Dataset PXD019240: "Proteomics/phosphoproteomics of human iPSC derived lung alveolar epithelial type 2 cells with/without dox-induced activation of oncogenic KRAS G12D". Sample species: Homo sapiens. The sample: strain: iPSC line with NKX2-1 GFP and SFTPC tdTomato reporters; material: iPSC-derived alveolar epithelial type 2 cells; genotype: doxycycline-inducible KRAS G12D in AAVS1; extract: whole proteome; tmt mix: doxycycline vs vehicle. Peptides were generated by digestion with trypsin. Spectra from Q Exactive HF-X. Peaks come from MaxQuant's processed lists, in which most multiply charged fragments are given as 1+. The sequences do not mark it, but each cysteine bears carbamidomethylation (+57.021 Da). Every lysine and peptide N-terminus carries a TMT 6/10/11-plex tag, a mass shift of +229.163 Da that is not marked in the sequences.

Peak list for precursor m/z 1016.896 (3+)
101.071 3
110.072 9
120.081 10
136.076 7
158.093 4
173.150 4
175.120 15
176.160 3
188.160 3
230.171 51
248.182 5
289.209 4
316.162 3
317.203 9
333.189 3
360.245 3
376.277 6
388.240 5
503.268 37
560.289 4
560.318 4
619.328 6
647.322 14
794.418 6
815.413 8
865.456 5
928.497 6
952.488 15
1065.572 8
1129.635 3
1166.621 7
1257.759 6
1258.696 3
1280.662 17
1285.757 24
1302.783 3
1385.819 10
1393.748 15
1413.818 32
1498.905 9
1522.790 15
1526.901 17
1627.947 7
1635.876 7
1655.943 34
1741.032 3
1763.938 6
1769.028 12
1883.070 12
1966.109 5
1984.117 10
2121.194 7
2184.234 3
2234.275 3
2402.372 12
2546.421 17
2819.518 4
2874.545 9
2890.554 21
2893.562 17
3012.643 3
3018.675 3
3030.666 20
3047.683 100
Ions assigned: {"y1": 175.120, "y3": 333.189, "y6": 560.318, "y8": 794.418, "y9": 865.456, "y10": 952.488, "y11": 1065.572, "y12": 1166.621, "y13": 1280.662, "y14": 1393.748, "y15": 1522.790, "y16": 1635.876, "y17": 1763.938, "y18": 2121.194, "y19": 2234.275, "y21": 2402.372, "b1": 317.203, "b2": 388.240, "b3": 503.268, "b4": 560.289, "b5": 647.322, "b7": 815.413, "b8": 928.497, "b9": 1285.757, "b10": 1413.818, "b11": 1526.901, "b12": 1655.943, "b13": 1769.028, "b14": 1883.070, "b15": 1984.117, "b17": 2184.234, "y1-NH3": 158.093, "y3-NH3": 316.162, "b15-H2O": 1966.109, "a1": 289.209, "a2": 360.245, "a5": 619.328, "a9": 1257.759, "a10": 1385.819, "a11": 1498.905, "a12": 1627.947, "a13": 1741.032, "imm Q": 101.071, "imm F": 120.081, "cleaved tag": 230.171}
Best candidate: SADGSPALKQIEINTISASFGGLASR 0.99
PTMs: only the fixed ones
Elemental formula: C127[13C]8H224N34[15N]2O43
Calculated mass: 3047.6657 Da
Intensity explained: 67%
Bond coverage: 20 of 25
Neutral mass: 3047.666 Da
Order taken from the database: P6-A7, S19-F20, G21-L23, A24-S25